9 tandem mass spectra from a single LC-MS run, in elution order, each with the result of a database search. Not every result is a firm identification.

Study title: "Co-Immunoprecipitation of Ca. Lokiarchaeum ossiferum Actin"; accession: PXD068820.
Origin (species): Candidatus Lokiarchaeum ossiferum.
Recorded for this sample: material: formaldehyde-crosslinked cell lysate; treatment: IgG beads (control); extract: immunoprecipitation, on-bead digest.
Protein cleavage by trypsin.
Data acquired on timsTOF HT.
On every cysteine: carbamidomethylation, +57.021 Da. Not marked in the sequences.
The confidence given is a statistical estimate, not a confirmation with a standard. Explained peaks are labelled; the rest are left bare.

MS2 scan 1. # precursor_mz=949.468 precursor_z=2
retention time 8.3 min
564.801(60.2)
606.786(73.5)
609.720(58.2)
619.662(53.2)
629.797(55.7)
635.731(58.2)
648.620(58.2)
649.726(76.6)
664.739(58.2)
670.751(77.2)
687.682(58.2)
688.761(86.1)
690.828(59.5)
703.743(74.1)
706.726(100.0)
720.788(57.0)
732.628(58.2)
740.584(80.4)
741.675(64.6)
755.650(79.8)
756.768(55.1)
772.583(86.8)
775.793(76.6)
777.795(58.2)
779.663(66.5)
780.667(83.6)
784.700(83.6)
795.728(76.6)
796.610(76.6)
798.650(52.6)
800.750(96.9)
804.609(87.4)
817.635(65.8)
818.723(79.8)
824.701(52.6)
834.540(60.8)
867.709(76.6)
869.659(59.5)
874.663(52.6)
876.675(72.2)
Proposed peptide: no peptide assigned

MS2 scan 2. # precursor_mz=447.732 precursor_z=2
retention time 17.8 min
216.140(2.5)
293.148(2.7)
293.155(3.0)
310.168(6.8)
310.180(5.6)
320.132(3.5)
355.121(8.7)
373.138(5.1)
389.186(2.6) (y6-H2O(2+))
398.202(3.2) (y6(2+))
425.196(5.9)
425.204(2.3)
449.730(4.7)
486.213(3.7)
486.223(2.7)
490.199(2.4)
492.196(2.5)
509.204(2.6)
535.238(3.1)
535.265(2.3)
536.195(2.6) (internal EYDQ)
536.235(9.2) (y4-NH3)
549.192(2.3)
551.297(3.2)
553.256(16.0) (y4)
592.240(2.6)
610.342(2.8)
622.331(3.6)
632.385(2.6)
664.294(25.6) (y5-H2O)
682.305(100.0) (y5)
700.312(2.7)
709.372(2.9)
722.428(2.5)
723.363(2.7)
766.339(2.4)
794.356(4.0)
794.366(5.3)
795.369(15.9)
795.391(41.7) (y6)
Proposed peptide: VLEYDQK - 30%

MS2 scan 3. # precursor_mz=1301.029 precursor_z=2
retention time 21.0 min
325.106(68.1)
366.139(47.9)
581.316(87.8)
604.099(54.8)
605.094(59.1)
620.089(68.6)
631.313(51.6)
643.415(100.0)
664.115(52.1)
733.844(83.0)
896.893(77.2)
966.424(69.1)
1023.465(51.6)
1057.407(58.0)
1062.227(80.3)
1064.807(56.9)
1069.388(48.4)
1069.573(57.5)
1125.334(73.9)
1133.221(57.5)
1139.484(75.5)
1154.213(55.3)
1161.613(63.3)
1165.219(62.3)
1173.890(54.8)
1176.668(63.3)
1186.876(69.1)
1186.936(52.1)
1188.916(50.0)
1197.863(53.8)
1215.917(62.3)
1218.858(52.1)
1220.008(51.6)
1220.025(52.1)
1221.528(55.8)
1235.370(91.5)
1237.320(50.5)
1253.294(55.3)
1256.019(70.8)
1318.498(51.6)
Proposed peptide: unknown

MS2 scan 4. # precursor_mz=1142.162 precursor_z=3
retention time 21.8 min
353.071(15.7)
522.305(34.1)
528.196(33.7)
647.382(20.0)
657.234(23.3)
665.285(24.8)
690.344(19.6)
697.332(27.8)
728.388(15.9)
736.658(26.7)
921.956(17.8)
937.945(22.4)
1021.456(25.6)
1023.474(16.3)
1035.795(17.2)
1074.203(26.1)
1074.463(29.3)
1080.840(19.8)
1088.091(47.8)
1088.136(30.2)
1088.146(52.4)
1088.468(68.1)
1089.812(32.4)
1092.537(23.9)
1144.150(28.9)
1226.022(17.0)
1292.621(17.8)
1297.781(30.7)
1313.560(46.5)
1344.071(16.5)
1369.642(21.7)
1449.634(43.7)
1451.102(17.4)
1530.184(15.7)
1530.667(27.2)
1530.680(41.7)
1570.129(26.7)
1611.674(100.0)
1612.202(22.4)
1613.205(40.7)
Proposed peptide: unassigned

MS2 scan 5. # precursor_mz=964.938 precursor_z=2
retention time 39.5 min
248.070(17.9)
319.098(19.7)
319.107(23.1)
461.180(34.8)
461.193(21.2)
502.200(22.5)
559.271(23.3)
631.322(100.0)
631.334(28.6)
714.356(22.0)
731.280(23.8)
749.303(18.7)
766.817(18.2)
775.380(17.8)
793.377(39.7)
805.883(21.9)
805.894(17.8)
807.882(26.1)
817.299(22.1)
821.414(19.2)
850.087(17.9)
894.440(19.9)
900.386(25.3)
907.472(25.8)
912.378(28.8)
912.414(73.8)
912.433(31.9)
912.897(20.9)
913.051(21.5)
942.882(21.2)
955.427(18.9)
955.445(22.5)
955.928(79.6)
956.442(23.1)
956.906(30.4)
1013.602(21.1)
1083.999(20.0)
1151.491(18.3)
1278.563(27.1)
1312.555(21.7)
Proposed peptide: no confident match

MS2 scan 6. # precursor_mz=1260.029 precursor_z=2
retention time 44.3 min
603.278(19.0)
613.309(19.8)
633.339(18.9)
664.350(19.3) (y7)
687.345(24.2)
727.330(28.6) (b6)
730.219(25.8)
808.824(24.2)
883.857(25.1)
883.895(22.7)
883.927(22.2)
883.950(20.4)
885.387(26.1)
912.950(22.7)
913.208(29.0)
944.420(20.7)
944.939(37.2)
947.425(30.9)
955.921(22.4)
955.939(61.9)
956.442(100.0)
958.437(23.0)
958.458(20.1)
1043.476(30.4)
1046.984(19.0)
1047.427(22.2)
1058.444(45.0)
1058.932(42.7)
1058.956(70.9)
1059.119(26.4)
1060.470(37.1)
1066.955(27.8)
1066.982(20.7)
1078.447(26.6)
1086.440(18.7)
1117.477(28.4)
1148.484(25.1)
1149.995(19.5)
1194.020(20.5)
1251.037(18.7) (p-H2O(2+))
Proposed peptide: YAYTIDGGSMGGYETECFNAAGGK - 60%

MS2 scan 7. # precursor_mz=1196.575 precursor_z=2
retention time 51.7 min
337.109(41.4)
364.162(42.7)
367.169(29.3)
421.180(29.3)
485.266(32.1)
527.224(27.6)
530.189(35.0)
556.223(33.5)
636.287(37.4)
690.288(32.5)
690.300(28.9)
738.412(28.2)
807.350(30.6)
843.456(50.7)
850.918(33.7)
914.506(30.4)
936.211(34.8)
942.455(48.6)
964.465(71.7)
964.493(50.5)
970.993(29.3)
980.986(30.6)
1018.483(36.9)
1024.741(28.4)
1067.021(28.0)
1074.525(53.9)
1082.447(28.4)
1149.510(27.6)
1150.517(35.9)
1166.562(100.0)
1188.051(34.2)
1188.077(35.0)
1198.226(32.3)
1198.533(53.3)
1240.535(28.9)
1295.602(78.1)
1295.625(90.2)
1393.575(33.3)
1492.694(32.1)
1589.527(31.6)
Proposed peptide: no reliable match

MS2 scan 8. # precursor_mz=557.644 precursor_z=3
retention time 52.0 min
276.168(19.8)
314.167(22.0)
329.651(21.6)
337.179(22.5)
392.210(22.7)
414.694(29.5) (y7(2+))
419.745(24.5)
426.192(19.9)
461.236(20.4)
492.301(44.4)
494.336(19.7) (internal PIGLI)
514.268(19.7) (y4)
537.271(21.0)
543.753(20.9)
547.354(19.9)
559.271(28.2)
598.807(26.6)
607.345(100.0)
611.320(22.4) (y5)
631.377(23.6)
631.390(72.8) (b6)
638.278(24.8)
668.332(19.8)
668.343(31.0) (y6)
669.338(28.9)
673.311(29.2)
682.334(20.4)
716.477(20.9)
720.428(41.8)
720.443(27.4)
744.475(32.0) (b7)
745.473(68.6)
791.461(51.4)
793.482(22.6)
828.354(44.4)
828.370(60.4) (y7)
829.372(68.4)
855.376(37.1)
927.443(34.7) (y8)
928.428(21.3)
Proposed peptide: HPIGLIIVCGPGYFK - 90%
Mods: only the fixed ones
Taxon: Candidatus Lokiarchaeum

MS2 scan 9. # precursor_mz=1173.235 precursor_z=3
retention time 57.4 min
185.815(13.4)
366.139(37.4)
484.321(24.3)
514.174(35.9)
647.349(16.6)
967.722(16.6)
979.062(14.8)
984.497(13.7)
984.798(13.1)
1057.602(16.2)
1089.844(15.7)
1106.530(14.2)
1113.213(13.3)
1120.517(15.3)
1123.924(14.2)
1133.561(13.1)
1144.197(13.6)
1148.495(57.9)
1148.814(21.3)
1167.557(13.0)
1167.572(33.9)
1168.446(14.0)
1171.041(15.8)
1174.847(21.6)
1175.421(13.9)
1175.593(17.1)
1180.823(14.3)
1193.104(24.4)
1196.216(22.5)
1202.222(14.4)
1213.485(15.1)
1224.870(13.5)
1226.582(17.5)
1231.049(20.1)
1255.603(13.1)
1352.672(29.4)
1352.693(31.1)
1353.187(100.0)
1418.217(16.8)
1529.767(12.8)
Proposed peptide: none found